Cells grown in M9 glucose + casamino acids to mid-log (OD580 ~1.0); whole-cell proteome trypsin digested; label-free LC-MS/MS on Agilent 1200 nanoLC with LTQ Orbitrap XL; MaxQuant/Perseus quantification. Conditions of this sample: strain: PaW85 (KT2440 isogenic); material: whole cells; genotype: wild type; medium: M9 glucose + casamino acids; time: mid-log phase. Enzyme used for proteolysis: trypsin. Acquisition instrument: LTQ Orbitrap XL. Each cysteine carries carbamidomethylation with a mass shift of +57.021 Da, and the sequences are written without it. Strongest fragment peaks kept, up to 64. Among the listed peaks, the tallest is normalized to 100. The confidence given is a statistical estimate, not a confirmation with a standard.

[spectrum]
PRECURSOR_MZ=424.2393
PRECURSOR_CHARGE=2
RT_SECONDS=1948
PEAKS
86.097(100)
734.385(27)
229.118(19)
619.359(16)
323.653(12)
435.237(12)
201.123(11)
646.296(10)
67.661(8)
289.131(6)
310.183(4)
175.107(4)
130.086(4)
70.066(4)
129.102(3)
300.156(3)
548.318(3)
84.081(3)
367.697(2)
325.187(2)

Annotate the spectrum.
| m/z | ion |
|---|---|
| 435.237 | y_3 |
| 548.318 | y_4 |
| 619.359 | y_5 |
| 310.183 | y_5²⁺ |
| 734.385 | y_6 |
| 367.697 | y_6²⁺ |
| 229.118 | b_2 |
| 300.156 | b_3 |
| 129.102 | y_1-H2O |
| 130.086 | y_1-NH3 |
| 201.123 | a_2 |
| 289.131 | internal CK |
| 84.081 | K-NH3 immonium |
| 86.097 | L/I immonium |

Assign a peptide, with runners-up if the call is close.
{"IDAICKK": "almost certain"}

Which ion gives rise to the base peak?
At m/z 86.097: L/I immonium, corresponding to the immonium ion of leucine or isoleucine.

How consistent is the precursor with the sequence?
The mass error is +0.9 ppm, as the calculated m/z is 424.2389.